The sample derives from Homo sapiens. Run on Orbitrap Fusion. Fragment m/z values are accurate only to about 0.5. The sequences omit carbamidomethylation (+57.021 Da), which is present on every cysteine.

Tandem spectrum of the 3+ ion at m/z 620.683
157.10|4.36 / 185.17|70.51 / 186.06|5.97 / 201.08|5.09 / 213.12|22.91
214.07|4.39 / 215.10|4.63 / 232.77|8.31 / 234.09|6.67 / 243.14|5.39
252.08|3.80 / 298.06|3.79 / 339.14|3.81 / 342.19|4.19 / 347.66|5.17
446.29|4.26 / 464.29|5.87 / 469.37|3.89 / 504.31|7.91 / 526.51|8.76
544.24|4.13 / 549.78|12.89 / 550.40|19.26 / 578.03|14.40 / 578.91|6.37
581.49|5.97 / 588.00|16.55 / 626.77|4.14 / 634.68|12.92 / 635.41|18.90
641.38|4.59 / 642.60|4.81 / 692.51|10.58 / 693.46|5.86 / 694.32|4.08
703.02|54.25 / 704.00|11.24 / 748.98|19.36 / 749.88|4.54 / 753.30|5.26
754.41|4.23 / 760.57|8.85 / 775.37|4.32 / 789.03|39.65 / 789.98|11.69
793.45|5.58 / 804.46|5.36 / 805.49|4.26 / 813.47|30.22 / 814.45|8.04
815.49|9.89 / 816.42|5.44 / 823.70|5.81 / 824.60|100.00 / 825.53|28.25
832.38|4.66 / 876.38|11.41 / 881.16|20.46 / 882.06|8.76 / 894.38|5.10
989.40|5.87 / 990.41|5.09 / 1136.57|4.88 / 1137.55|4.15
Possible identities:
1. VLAGDK(+8.01)NFITAEELR(+10.01)R(+10.01) - 99%
Modified residues: a heavy SILAC label on K6, a heavy SILAC label on R15 and a heavy SILAC label on R16; Calculated monoisotopic mass: 1859.0259 Da; Explained intensity: 58%; Protein match: Alpha-actinin-4 (ACTN4, O43707); Location: 854-869; Observed mass: 1859.027 Da; Order taken from the database: K6-N7, A11-E13, L14-R15
Assigned peaks:
y14++ 824.60
y1 185.17
y11++ 703.02
y13++ 789.03
b2 213.12
y15++ 881.16
y14+++ 550.40
y15+++ 588.00
y9++ 578.03
b12++ or y10++ 634.68
y7-H2O 876.38
y14-H2O++ 815.49
y12++ 760.57
y13+++ 526.51
y3++ 232.77
y8++ 504.31
y3 464.29
y6 793.45
y7 894.38
y6-H2O 775.37
y3-H2O 446.29